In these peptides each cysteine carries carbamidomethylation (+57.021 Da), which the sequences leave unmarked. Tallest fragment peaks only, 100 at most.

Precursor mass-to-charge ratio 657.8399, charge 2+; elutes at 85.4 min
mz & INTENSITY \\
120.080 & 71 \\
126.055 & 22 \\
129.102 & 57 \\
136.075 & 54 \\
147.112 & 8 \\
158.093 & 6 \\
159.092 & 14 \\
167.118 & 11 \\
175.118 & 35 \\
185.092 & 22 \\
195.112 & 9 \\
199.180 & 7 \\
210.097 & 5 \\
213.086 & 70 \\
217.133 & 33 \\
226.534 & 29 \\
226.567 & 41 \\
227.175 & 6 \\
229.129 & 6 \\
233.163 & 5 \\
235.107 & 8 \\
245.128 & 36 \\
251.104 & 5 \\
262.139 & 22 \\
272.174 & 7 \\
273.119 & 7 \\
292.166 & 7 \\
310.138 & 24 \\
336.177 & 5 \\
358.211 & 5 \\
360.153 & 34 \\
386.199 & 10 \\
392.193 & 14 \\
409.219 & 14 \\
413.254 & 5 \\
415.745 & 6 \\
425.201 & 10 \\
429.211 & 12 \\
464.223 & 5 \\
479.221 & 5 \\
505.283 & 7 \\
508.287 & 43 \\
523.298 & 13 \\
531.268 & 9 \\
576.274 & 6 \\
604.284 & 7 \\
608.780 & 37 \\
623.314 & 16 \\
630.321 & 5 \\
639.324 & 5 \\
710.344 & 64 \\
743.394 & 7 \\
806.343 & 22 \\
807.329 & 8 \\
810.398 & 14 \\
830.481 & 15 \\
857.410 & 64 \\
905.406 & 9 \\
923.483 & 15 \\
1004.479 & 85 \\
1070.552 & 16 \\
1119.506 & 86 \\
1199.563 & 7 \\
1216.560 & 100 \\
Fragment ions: 262.139 y2 +KD; 425.201 y3 +Y; 810.398 y7; 923.483 y8 +L; 1070.552 y9 +F; 245.128 b2 +FP; 392.193 b3 +F; 505.283 b4 +L; 217.133 a2; 273.119 int. SAN; 358.211 int. PFL; 630.321 int. PFLSAN; 120.080 imm. F; 136.075 imm. Y
ID: FPFLSANIYKD
Probability correct: 75%
Next best: nothing close

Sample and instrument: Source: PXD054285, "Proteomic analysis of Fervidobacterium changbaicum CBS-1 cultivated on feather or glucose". The sample was prepared from Fervidobacterium changbaicum. Conditions of this sample: strain: CBS-1; genome: CP026721. Peptides were generated by digestion with trypsin. Measurements were performed with Orbitrap Exploris 480 as the instrument.